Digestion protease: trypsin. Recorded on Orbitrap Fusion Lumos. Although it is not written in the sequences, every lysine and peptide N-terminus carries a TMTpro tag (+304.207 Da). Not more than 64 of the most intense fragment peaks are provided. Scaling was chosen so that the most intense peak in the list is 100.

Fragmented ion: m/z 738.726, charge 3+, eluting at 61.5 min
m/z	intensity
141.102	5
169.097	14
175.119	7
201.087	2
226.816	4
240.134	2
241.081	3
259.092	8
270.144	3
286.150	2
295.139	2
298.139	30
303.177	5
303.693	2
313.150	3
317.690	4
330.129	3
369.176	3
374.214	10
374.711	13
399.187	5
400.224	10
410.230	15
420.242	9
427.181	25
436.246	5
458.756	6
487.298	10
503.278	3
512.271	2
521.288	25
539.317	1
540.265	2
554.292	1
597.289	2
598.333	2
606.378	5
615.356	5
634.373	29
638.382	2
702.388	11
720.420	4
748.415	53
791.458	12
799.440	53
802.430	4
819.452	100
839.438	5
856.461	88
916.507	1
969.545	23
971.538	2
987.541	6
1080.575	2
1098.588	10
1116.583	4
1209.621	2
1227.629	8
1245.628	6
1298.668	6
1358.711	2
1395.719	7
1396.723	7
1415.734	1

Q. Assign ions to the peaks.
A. 819.452 b5, 856.461 y8, 799.440 y7, 748.415 b4, 298.139 internal PAE, 634.373 b3, 427.181 internal PAEE, 521.288 b2, 969.545 y9, 169.097 internal AP, 791.458 a5, 702.388 y6, 374.214 y3, 1098.588 y10, 400.224 y7^2, 487.298 y4, 420.242 b1, 1227.629 y11, 259.092 internal EE, 175.119 y1, 1396.723 y13 13C, 1395.719 y13, 987.541 b7, 1245.628 b9, 1298.668 y12, 606.378 a3, 839.438 y8-NH3, 141.102 internal AP-CO, 615.356 y5, 303.177 y2, 1116.583 b8, 720.420 a4, 802.430 b5-NH3, 313.150 internal PSQ, 369.176 internal APAE, 330.129 internal AEE, 503.278 b2-H2O, 241.081 internal EE-H2O, 540.265 internal PAEEL, 598.333 y5-NH3, 240.134 internal APA, 1209.621 y11-H2O, 1080.575 y10-H2O, 201.087 internal AE, 1358.711 b10, 295.139 internal PSQ-H2O, 286.150 y2-NH3, 597.289 internal PAEELG, 916.507 b6, 1415.734 b11

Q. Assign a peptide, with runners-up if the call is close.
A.
1. DTINAPAEELGPSQLAQR | very high

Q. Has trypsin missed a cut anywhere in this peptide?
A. No missed cleavages.

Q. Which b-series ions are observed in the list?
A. b1, b2, b3, b4, b5, b6, b7, b8, b9, b10 and b11.

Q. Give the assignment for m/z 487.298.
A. Ion y4 is the peak at m/z 487.298: the last 4 residues (LAQR), charge 1+.